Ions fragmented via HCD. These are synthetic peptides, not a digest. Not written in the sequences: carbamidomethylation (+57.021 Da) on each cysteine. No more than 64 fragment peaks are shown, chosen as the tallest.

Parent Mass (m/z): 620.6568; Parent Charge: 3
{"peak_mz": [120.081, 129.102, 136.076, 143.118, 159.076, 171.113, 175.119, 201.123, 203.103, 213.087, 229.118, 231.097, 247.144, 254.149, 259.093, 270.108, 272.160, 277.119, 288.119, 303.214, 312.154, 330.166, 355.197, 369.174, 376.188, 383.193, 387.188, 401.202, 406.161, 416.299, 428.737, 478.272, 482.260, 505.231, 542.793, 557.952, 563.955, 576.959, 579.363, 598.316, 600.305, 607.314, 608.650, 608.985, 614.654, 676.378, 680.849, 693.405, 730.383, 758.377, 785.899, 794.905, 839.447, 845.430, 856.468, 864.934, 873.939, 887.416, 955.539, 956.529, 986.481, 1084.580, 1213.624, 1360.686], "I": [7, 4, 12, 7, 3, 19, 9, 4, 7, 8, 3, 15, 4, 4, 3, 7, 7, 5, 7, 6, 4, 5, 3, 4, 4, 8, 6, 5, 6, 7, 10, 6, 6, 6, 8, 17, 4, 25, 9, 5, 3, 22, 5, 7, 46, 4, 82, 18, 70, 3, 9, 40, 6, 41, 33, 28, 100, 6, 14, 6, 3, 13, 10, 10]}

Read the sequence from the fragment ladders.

Neutral mass 1858.949 Da (precursor m/z 620.6568, 3+).

y ions in order from the C-terminus, measured from water plus a proton (19.018):
y1 175.119: +156.101 = R
y2 303.214: +128.095 = K
y3 416.299: +113.085 = L/I
y4 579.363: +163.064 = Y
y5 693.405: +114.042 = N
y6 856.468: +163.063 = Y
y7 955.539: +99.071 = V
y8 1084.580: +129.041 = E
y9 1213.624: +129.044 = E
y10 1360.686: +147.062 = F
From the end of the y ladder to the whole peptide (MH+): 499.27 = residues left unassigned

The b ions, taken from the N-terminus, build up from a proton (1.007):
b2 171.113: +170.106 = maybe A + V, or G + L/I; order not shown
b3 272.160: +101.047 = T
b4 401.202: +129.042 = E

Joining the ladders at b 401.202 and y 1360.686: 99.08 = V

Combined: [gap 170.106]TEVFEEVYNYLKR. These steps give only the mass of each gap. Each L may be isoleucine.

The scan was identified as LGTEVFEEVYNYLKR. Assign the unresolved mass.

170.106 Da is LG, whose residues add up to 170.106.
Total: 1858.947 Da calculated, 1858.949 Da from the precursor.

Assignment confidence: 0.99
Fragment annotation:
imm F 120.081
imm Y 136.076
a2+ 143.118
int(GT) 159.076
b2+ 171.113
y1+ 175.119
int(EV-CO) 201.123
int(TE-CO) 203.103
int(TE-H2O) 213.087
int(EV) 229.118
int(TE) 231.097
int(VF) 247.144
b3-H2O+ 254.149
int(EE) 259.093
int(GTE-H2O) 270.108
b3+ 272.160
int(FE) 277.119
int(GTE) 288.119
y2+ 303.214
int(TEV-H2O) 312.154
int(TEV) 330.166
int(EVF) 376.188
b4-H2O+ 383.193
int(GTEV) 387.188
b4+ 401.202
int(FEE) 406.161
y3+ 416.299
y6++ 428.737
y7++ 478.272
b5-H2O+ 482.260
int(EVFE) 505.231
y8++ 542.793
y13+++ 563.955
y4+ 579.363
y9++ 607.314
precursor-H2O+++ 614.654
y5-NH3+ 676.378
y10++ 680.849
y5+ 693.405
y11++ 730.383
b7-H2O+ 758.377
y12-H2O++ 785.899
y12++ 794.905
y6-NH3+ 839.447
y13++ 845.430
y6+ 856.468
y14-H2O++ 864.934
y14++ 873.939
b8-H2O+ 887.416
y7+ 955.539
b9-H2O+ 986.481
y8+ 1084.580
y9+ 1213.624
y10+ 1360.686